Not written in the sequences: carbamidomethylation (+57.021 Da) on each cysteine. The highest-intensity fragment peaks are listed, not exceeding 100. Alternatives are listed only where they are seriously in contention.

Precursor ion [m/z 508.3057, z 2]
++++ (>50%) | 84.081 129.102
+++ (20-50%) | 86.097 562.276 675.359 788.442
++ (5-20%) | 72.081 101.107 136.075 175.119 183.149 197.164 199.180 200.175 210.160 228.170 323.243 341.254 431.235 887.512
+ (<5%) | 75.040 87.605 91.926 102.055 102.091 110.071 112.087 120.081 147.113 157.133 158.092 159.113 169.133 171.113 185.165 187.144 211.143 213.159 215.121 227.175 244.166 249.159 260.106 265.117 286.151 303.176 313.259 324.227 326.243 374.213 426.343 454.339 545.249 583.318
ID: KVIIMGAAGR
Probability: 0.99
Mods: none | Elemental formula: C44H82N14O11S | Calculated mass: 1014.6008 Da | Error: -3.9 ppm | Share of listed intensity explained: 66% | Bonds covered: 8 of 9 | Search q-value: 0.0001 | From protein: CobW/HypB/UreG nucleotide-binding domain-containing protein (COPRO5265_1089, B5Y9F3) | Location: 4-13 | Observed mass: 1014.597 Da
Interpreted peaks:
imm V 72.081
imm K-17 84.081
imm L/I 86.097
a(1) 101.107
imm R-17 112.087
y(1)-17 158.092
y(1) 175.119
int. VI-28 185.165
int. II-28 199.180
a(2) 200.175
b(2)-18 210.160
b(2)-17 211.143
int. VI 213.159
int. II 227.175
b(2) 228.170
int. MGA 260.106
y(3)-17 286.151
y(3) 303.176
a(3) 313.259
b(3)-18 323.243
b(3)-17 324.227
int. VII 326.243
b(3) 341.254
y(4) 374.213
a(4) 426.343
y(5) 431.235
b(4) 454.339
y(6)-17 545.249
y(6) 562.276
y(7) 675.359
y(8) 788.442
y(9) 887.512

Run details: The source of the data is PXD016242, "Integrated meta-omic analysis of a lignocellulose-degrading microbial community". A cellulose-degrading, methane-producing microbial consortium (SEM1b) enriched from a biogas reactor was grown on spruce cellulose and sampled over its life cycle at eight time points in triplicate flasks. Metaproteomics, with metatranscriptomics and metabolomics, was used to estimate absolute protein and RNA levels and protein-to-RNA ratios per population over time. Sample details: organism: SEM1b microbial consortium (Ruminiclostridium thermocellum, Coprothermobacter proteolyticus, Methanothermobacter thermautotrophicus and others); material: cells from culture; medium: spruce cellulose medium; time: 18 h. The protease used was trypsin. Instrument and fragmentation method: Q Exactive, HCD.